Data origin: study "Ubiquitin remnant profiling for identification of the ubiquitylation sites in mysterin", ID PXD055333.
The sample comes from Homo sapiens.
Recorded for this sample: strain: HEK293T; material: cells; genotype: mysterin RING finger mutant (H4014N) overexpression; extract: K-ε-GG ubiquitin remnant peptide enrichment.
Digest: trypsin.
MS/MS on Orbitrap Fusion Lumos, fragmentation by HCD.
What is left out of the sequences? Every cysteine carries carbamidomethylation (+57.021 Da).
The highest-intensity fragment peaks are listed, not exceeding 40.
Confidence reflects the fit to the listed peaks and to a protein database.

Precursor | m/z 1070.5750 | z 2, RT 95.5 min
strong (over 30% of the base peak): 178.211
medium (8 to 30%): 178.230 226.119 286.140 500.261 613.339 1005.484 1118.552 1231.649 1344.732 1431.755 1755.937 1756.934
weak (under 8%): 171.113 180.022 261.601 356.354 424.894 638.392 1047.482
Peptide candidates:
#1 GLDVPQVSLIINYDLPNNR, probability 0.99
Modified residues: none | Elemental formula: C95H154N26O30 | Monoisotopic mass: 2139.1324 Da | Error: +1.4 ppm | Backbone bonds with an ion: 10 of 18 | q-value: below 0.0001 | Organism: Homo sapiens | Residues whose order the peaks leave open: G1-L2, P5-V7, N12-D14, P16-R19
Identified fragments: 171.113 b(2); 226.119 PQ internal; 286.140 b(3); 500.261 y(4); 613.339 y(5); 638.392 PQVSLI internal; 1005.484 y(8); 1118.552 y(9); 1231.649 y(10); 1344.732 y(11); 1431.755 y(12); 1755.937 y(15); 1756.934 y(15) isotope